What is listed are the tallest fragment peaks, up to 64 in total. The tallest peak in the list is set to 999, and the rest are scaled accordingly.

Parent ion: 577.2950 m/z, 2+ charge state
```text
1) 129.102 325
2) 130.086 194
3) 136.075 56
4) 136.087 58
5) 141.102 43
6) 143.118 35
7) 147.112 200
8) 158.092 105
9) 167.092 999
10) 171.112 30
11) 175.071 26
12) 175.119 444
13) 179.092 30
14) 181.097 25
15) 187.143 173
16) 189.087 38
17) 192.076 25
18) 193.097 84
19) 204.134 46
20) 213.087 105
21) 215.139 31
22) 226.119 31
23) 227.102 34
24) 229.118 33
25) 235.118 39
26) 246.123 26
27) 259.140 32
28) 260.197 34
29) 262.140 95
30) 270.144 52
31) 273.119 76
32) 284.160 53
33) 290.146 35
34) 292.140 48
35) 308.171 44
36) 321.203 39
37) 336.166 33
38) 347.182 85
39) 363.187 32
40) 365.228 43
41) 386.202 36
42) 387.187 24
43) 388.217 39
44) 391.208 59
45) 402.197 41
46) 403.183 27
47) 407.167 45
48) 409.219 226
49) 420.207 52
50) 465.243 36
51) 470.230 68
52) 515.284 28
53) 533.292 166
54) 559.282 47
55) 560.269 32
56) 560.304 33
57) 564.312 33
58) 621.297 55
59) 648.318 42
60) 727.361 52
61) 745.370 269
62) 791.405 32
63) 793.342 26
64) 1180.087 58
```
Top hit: TLH[+57.0215]PDLGTDK
Certainty: probable
PTMs: carbamidomethylation on H3
Molecular formula: C49H80N14O18
Theoretical neutral mass: 1152.5775 Da
Error: -1.8 ppm
Matched intensity: 41%
Bond coverage: 8 of 9
Source protein: L-lactate dehydrogenase A chain (LDHA, P00338)
Position in protein: 213-222
Peak labels: 129.102 is y1-H2O; 130.086 is y1-NH3; 147.112 is y1; 187.143 is a2; 215.139 is b2; 262.140 is y2; 363.187 is y3; 387.187 is int. DLGT; 391.208 is b3-H2O; 402.197 is y4-H2O; 403.183 is y4-NH3; 407.167 is int. H[+57.0215]PD; 409.219 is b3; 420.207 is y4; 470.230 is y8 2+; 515.284 is y5-H2O; 533.292 is y5; 621.297 is b5; 648.318 is y6; 727.361 is y7-H2O; 745.370 is y7; 791.405 is b7

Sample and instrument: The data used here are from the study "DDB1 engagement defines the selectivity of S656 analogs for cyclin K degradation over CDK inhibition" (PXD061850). Sampled organism(s): Homo sapiens. Sample conditions: strain: OCI-AML5; material: cells. The sample was digested using trypsin. Setup: Q Exactive HF, HCD.